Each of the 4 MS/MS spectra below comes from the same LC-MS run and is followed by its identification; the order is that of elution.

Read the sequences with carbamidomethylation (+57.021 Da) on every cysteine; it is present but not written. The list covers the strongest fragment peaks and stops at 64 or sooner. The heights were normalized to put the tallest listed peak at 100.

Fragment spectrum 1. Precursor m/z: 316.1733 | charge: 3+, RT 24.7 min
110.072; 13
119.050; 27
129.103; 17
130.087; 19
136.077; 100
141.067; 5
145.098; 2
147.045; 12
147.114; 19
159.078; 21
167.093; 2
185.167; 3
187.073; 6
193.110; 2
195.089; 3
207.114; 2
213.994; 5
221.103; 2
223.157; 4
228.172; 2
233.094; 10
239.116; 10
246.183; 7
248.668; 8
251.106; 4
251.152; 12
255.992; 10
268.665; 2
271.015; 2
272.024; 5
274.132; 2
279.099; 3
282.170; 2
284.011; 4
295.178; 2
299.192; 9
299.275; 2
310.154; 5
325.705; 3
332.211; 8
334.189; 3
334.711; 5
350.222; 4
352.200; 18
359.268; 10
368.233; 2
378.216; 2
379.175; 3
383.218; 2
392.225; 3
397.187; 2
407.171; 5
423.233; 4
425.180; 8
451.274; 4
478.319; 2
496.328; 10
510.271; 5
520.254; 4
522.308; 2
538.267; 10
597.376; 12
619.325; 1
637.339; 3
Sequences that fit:
1) YDATHLVK, secure
Monoisotopic mass: 945.4920 Da
Mass error: +6.4 ppm
Interpreted peaks: y1 at 147.114 | y2 at 246.183 | y3 at 359.268 | y4 at 496.328 | y4^2 at 248.668 | y5 at 597.376 | y5^2 at 299.192 | y6^2 at 334.711 | y7^2 at 392.225 | b2 at 279.099 | y1-18 at 129.103 | y1-17 at 130.087 | y2-18 at 228.172 | y4-18 at 478.319 | y6-18^2 at 325.705 | y7-18^2 at 383.218 | a2 at 251.106 | internal-DA-28 at 159.078 | internal-DA at 187.073 | internal-TH-18 at 221.103 | internal-HL-28 at 223.157 | internal-TH at 239.116 | internal-HL at 251.152 | internal-ATH at 310.154 | internal-THL-18 at 334.189 | internal-HLV at 350.222 | internal-THL at 352.200 | internal-DATH at 425.180 | imm(H) at 110.072 | imm(Y) at 136.077

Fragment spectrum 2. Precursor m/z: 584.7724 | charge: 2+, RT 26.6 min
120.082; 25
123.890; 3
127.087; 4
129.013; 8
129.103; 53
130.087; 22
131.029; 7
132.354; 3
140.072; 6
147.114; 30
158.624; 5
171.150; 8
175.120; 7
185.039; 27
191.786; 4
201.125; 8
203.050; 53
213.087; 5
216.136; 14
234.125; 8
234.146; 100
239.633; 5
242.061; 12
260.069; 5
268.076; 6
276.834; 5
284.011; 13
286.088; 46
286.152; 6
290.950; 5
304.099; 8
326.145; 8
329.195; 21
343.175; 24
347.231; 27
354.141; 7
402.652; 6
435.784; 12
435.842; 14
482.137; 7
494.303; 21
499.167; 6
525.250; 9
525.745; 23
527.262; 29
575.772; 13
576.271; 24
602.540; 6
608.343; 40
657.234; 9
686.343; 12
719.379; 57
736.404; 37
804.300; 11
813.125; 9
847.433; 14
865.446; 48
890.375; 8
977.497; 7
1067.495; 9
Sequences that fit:
1) [+42.0106]-CTEQNFISK, secure
Monoisotopic mass: 1167.5230 Da
Mass error: +6.2 ppm
Interpreted peaks: y1 at 147.114 | y2 at 234.146 | y3 at 347.231 | y4 at 494.303 | y5 at 608.343 | y6 at 736.404 | y7 at 865.446 | b1 at 203.050 | b2 at 304.099 | y1-18 at 129.103 | y1-17 at 130.087 | y2-18 at 216.136 | y6-17 at 719.379 | y7-18 at 847.433 | b2-18 at 286.088 | b5-18 at 657.234 | b6-18 at 804.300 | precursor-18^2 at 575.772 | internal-IS at 201.125 | imm(F) at 120.082

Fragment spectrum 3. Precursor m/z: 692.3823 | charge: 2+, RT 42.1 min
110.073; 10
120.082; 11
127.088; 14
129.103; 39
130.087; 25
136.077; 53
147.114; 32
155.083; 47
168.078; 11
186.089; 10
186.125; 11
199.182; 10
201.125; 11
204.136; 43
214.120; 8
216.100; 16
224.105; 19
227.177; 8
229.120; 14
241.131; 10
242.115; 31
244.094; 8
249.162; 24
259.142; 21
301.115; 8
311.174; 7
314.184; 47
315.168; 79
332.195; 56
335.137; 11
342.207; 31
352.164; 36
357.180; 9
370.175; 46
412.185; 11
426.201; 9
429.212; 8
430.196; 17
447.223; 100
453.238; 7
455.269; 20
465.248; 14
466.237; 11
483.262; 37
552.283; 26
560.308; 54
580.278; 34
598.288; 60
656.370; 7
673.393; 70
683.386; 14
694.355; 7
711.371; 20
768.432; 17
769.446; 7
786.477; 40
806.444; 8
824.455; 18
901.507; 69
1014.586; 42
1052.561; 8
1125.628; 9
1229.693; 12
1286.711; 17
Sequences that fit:
1) PGSQLDILIDQGK, secure
Monoisotopic mass: 1382.7405 Da
Mass error: +6.9 ppm
Interpreted peaks: y1 at 147.114 | y2 at 204.136 | y3 at 332.195 | y4 at 447.223 | y5 at 560.308 | y6 at 673.393 | y7 at 786.477 | y8 at 901.507 | y9 at 1014.586 | y11 at 1229.693 | y12 at 1286.711 | b2 at 155.083 | b3 at 242.115 | b4 at 370.175 | b5 at 483.262 | b6 at 598.288 | b7 at 711.371 | b8 at 824.455 | b10 at 1052.561 | y1-18 at 129.103 | y1-17 at 130.087 | y2-18 at 186.125 | y3-18 at 314.184 | y3-17 at 315.168 | y4-18 at 429.212 | y4-17 at 430.196 | y6-17 at 656.370 | y7-17 at 769.446 | y10-17 at 1125.628 | b3-18 at 224.105 | b4-18 at 352.164 | b5-18 at 465.248 | b5-17 at 466.237 | b6-18 at 580.278 | b8-18 at 806.444 | a2 at 127.088 | a3 at 214.120 | internal-QG at 186.089 | internal-IL-28 at 199.182 | internal-LD-28 at 201.125 | internal-SQ at 216.100 | internal-IL at 227.177 | internal-LD at 229.120 | internal-DQ at 244.094 | internal-DQG at 301.115 | internal-LDI at 342.207 | internal-QLD at 357.180

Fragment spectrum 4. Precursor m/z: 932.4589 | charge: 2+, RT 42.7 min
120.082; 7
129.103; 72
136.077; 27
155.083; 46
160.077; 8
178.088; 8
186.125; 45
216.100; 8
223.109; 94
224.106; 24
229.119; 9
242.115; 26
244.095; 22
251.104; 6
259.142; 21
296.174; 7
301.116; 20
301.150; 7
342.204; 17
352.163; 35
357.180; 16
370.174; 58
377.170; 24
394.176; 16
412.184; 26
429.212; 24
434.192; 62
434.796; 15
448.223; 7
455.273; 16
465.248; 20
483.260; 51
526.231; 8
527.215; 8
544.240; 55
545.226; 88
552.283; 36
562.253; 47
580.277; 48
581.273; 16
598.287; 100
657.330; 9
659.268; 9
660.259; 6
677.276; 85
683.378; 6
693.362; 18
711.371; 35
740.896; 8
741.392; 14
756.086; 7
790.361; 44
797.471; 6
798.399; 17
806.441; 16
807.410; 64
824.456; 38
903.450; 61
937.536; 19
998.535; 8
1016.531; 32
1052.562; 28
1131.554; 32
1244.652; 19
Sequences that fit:
1) SYPGSQLDILIDQGKDD, secure
Monoisotopic mass: 1862.8898 Da
Mass error: +7.2 ppm
Interpreted peaks: y3 at 377.170 | y4 at 434.192 | y5 at 562.253 | y6 at 677.276 | y7 at 790.361 | y8 at 903.450 | y9 at 1016.531 | y10 at 1131.554 | y11 at 1244.652 | y15^2 at 807.410 | b2 at 251.104 | y5-18 at 544.240 | y5-17 at 545.226 | y6-18 at 659.268 | y6-17 at 660.259 | y9-18 at 998.535 | y15-18^2 at 798.399 | a2 at 223.109 | internal-PG at 155.083 | internal-GK at 186.125 | internal-SQ at 216.100 | internal-PGS-18 at 224.106 | internal-LD at 229.119 | internal-PGS at 242.115 | internal-DQ at 244.095 | internal-DQG at 301.116 | internal-GKD at 301.150 | internal-LDI at 342.204 | internal-QLD at 357.180 | internal-PGSQ at 370.174 | internal-DQGK at 429.212 | internal-PGSQL at 483.260 | internal-PGSQLD at 598.287 | imm(Y) at 136.077

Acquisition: In terms of species, the sample is from Homo sapiens. Fragmented using HCD.